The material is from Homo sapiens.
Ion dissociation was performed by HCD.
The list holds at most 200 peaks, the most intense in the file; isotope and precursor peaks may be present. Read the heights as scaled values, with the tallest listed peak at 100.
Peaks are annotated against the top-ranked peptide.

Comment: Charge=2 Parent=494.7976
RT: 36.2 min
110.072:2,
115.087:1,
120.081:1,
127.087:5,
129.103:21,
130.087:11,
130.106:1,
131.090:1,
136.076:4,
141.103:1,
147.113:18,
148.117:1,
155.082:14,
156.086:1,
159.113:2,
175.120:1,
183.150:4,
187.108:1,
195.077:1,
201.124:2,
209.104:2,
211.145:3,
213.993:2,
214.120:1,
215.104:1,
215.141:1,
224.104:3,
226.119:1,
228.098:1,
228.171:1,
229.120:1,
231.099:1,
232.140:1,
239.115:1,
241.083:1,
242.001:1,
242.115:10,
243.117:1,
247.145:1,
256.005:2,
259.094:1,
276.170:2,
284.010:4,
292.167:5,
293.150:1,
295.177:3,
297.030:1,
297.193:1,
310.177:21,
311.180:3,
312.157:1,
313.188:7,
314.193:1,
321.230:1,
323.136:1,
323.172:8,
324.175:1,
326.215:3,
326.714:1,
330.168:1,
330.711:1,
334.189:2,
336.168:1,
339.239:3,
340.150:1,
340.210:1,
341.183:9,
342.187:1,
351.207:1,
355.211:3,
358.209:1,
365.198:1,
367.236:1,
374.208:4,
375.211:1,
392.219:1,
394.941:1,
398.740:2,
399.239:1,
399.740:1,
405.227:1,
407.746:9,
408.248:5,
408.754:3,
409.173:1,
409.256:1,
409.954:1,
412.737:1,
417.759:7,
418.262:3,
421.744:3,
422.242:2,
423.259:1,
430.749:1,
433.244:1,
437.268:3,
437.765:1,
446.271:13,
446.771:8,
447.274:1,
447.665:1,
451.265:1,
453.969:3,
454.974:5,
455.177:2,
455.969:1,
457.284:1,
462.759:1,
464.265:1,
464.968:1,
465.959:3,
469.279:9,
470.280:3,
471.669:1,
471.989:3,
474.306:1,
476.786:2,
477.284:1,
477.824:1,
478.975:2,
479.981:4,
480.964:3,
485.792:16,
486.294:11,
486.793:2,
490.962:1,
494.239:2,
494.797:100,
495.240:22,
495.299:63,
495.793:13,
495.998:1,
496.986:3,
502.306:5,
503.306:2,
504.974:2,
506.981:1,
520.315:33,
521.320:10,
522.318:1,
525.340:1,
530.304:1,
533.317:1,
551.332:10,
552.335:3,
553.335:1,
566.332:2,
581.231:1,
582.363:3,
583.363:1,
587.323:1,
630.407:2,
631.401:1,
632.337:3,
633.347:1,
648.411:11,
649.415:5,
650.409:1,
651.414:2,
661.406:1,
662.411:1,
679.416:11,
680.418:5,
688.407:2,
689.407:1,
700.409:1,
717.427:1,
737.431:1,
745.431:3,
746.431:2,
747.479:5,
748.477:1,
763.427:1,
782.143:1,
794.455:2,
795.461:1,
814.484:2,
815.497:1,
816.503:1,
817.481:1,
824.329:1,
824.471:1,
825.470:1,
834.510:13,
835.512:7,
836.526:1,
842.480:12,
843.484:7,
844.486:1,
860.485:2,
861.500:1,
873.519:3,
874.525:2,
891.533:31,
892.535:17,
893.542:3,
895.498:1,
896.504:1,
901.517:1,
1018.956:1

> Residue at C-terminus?
The residue is lysine (K).

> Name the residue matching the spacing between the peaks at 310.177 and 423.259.
Subtraction gives 113.082, which matches the residue mass of leucine or isoleucine (L/I) (113.084).

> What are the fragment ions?
127.087 a2, 129.103 y1-H2O, 130.087 y1-NH3, 130.106 y1-H2O isotope, 131.090 y1-NH3 isotope, 136.076 imm(Y), 147.113 y1, 148.117 y1 isotope, 155.082 b2, 156.086 b2 isotope, 159.113 SV-CO internal, 183.150 PI-CO internal, 187.108 SV internal, 211.145 PI internal, 214.120 a3, 224.104 b3-H2O, 228.171 VK internal, 242.115 b3, 243.117 b3 isotope, 292.167 y2-H2O, 293.150 y2-NH3, 310.177 y2, 311.180 y2 isotope, 313.188 a4, 314.193 a4 isotope, 323.172 b4-H2O, 324.175 b4-H2O isotope, 339.239 KPI internal, 340.210 b7++, 341.183 b4, 342.187 b4 isotope, 374.208 PIY internal, 375.211 PIY internal isotope, 412.737 b8-H2O++, 417.759 y7++, 418.262 y7++ isotope, 421.744 b8++, 422.242 b8++ isotope, 423.259 y3, 437.268 y8-H2O++, 437.765 y8-H2O++ isotope, 446.271 y8++, 446.771 y8++ isotope, 447.274 y8++ 2nd isotope, 451.265 b5-H2O, 469.279 b5, 470.280 b5 isotope, 485.792 p-H2O++, 486.294 p-H2O++ isotope, 486.793 p-H2O++ 2nd isotope, 494.797 p++, 495.299 p++ isotope, 502.306 y4-H2O, 503.306 y4-H2O isotope, 520.315 y4, 521.320 y4 isotope, 522.318 y4 2nd isotope, 566.332 b6, 648.411 y5, 649.415 y5 isotope, 661.406 b7-H2O, 662.411 b7-H2O isotope, 679.416 b7, 680.418 b7 isotope, 747.479 y6, 748.477 y6 isotope, 814.484 a8, 816.503 y7-H2O, 817.481 y7-NH3, 824.471 b8-H2O, 834.510 y7, 835.512 y7 isotope, 842.480 b8, 843.484 b8 isotope, 844.486 b8 2nd isotope, 873.519 y8-H2O, 874.525 y8-H2O isotope, 891.533 y8, 892.535 y8 isotope, 893.542 y8 2nd isotope

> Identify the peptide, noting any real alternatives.
1. PGSVKPIYK (confidence 0.99)

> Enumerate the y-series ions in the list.
y1, y2, y3, y4, y5, y6, y7 and y8.